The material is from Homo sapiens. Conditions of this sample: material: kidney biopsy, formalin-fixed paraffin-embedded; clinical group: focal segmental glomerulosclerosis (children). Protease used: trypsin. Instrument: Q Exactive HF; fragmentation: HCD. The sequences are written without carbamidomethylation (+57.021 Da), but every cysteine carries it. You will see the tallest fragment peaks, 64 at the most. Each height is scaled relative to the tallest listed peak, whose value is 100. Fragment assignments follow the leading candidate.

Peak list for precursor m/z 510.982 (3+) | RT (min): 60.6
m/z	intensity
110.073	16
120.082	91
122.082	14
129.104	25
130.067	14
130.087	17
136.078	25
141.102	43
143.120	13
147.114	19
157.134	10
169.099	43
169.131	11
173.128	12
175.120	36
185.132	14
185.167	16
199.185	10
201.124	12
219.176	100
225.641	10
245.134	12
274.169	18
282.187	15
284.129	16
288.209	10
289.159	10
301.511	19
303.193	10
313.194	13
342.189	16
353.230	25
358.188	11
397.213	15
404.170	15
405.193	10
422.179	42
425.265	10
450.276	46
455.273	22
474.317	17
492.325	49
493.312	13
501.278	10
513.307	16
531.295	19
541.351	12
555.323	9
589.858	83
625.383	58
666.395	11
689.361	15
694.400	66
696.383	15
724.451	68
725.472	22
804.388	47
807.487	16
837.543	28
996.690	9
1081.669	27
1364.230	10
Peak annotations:
ion	m/z
y_1	175.120
y_2	288.209
y_3	425.265
y_5	625.383
y_5^2	313.194
y_6	724.451
y_7	837.543
y_9	1081.669
y_10^2	589.858
b_2	169.099
b_3	282.187
b_5	450.276
b_7	694.400
b_8	807.487
a_2	141.102
int AL-CO	157.134
int IS-CO	173.128
int AL	185.132
int IS	201.124
int PPFI	455.273
imm. H	110.073
imm. F	120.082
Proposed sequence: PALAPPFIVISHLR (99%)
Mods: none | Chemical formula: C74H119N19O16 | Calculated monoisotopic mass: 1529.9082 Da | Protein: Transient receptor potential cation channel subfamily M member 4 (TRPM4, Q8TD43) | Position in protein: 1073-1086